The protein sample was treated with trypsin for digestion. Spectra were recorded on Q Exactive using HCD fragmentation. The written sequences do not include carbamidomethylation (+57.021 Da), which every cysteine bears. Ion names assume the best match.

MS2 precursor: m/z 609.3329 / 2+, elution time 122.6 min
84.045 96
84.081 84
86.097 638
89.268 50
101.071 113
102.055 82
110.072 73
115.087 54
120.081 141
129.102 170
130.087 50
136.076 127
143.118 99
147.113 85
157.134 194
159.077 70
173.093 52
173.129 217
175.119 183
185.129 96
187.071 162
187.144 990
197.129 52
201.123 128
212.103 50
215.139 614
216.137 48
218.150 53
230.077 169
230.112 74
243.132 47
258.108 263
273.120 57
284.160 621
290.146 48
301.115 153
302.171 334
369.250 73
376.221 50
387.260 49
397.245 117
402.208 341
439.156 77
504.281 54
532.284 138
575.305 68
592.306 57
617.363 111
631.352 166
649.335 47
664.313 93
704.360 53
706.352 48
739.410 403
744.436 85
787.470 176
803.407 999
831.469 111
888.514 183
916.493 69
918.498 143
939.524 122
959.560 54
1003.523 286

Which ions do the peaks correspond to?
mz,ion
147.11,y1 +K
218.15,y2 +A
592.31,y6
706.35,y7 +N
803.41,y8 +P
402.21,y8(2+)
916.49,y9 +I
1003.52,y10 +S
215.14,b2 +TL
302.17,b3 +S
129.10,y1-H2O
130.09,y1-NH3
201.12,y2-NH3
739.41,y8-CH4SO
939.52,y10-CH4SO
197.13,b2-H2O
284.16,b3-H2O
397.25,b4-H2O
187.14,a2
157.13,internal-LA-CO
185.13,internal-LA
212.10,internal-PN
84.08,immonium K-NH3
86.10,immonium L/I

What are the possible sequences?
TLSIPNM[Oxidation]GGLAK, 99%